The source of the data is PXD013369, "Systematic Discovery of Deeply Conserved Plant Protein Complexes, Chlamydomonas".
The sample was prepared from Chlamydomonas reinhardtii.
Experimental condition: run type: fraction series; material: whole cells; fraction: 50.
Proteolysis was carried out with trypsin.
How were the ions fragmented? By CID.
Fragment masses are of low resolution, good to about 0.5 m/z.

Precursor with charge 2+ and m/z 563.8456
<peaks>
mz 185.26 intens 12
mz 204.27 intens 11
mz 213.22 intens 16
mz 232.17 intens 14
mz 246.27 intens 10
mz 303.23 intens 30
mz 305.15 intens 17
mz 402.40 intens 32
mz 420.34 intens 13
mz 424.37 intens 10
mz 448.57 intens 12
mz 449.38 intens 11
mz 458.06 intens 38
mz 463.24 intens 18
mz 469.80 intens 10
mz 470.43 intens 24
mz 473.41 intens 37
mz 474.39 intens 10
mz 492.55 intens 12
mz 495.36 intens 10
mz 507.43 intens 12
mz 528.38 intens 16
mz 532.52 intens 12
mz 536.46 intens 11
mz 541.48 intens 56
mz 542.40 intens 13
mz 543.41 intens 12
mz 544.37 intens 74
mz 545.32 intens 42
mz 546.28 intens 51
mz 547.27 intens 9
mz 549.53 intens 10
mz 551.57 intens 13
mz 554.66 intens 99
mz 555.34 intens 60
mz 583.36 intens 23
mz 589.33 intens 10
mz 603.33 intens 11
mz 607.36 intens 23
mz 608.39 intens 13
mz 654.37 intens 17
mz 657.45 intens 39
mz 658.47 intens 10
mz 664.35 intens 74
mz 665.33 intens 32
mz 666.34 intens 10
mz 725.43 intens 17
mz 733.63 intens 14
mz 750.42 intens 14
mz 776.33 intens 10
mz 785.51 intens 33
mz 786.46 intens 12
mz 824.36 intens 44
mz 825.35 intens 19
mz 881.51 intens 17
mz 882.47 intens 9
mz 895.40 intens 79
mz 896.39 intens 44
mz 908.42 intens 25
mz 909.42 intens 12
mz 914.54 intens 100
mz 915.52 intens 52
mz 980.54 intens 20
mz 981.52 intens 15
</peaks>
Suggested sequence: LVEQLAAGVVK, probability 99%
Modified residues: none
Precursor mass error: +0.8 ppm
Intensity explained: 44%
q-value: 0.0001
Protein: Uncharacterized protein (CHLRE_12g521350v5, A8J5W3)
Residues: 114-124
Fragment ions: y2 at 246.27, y4 at 402.40, y5 at 473.41, y6 at 544.37, y7 at 657.45, y8 at 785.51, y9 at 914.54, y9 2+ at 458.06, y10 2+ at 507.43, b2 at 213.22, b4 at 470.43, b5 at 583.36, b6 at 654.37, b7 at 725.43, b9 at 881.51, b10 at 980.54, a2 at 185.26, parent-H2O 2+ at 554.66, y5 13C at 474.39, y7 13C at 658.47, y8 13C at 786.46, b9 13C at 882.47, y9 13C at 915.52, b10 13C at 981.52